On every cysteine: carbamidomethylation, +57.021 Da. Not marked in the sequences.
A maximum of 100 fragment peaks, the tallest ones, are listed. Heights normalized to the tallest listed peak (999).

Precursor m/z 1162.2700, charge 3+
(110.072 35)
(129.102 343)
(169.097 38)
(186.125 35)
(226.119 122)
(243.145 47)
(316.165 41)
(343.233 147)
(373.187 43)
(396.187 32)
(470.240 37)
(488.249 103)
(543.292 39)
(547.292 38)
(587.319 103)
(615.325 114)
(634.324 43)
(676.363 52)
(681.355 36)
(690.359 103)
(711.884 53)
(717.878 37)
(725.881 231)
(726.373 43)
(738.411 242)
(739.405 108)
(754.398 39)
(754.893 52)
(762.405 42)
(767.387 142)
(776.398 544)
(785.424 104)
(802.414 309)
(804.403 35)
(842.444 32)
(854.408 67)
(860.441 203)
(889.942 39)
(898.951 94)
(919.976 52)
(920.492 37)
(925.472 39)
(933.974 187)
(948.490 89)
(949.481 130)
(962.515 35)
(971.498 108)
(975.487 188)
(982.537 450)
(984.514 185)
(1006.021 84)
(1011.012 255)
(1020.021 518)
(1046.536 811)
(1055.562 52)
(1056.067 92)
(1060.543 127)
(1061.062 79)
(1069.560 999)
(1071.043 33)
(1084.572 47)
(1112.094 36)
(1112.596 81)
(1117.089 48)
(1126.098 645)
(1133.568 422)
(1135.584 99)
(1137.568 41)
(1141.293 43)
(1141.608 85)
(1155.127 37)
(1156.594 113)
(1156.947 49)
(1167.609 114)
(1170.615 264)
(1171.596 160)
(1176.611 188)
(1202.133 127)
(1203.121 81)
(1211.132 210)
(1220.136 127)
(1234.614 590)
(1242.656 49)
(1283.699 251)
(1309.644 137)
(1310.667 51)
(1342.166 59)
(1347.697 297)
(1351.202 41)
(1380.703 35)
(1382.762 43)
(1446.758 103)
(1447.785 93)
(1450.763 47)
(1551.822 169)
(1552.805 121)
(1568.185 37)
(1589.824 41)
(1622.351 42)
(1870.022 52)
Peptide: GGKPQFGLGELSAHATPAFTAVLTSPFPASGM[Oxidation]PVK [confident, 99%]
Error: +0.6 ppm; Cleavages seen: 24 of 34; Protein match: Collagen alpha-2(VIII) chain (COL8A2, P25067); Protein positions: 559-593; Taxon: Homo sapiens; Neutral mass: 3483.788 Da; Order not fixed by the main ion series: G1-K3, P4-F6, G7-L8, P17-A18, P28-A29, G31-M32, P33-K35
Explained peaks:
y(3) 343.233
y(5) 547.292
y(6) 634.324
y(8) 802.414
y(9) 949.481
y(10) 1046.536
y(11) 1133.568
y(12) 1234.614
y(13) 1347.697
y(14) 1446.758
b(3) 243.145
b(6) 615.325
b(8) 785.424
b(9) 842.444
b(10) 971.498
b(11) 1084.572
b(12) 1171.596
b(13) 1242.656
b(14)++ 690.359
b(15) 1450.763
b(15)++ 725.881
b(16)++ 776.398
b(18)++ 860.441
b(19)++ 933.974
b(20)++ 984.514
b(21)++ 1020.021
b(22)++ 1069.560
b(23)++ 1126.098
b(24)++ 1176.611
b(25)++ 1220.136
y(1)-H2O 129.102
y(8)-CH4SO 738.411
y(10)-CH4SO 982.537
y(12)-CH4SO 1170.615
y(13)-CH4SO 1283.699
y(14)-CH4SO 1382.762
y(19)-CH4SO 1870.022
y(27)-NH3++ 1342.166
b(3)-NH3 226.119
b(14)-H2O++ 681.355
b(16)-H2O++ 767.387
b(19)-NH3++ 925.472
b(20)-H2O++ 975.487
b(21)-H2O++ 1011.012
b(22)-H2O++ 1060.543
b(23)-H2O++ 1117.089
b(24)-H2O++ 1167.609
b(25)-H2O++ 1211.132
precursor-NH3+++ 1156.594
internal-PA 169.097
internal-GK 186.125
internal-PAF 316.165
internal-PQF 373.187
internal-PAFTA 488.249
internal-PQFGL 543.292
internal-PAFTAV 587.319
imm(H) 110.072

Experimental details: The sample is from Homo sapiens. Digestion of the proteins employed trypsin. Fragmentation = HCD.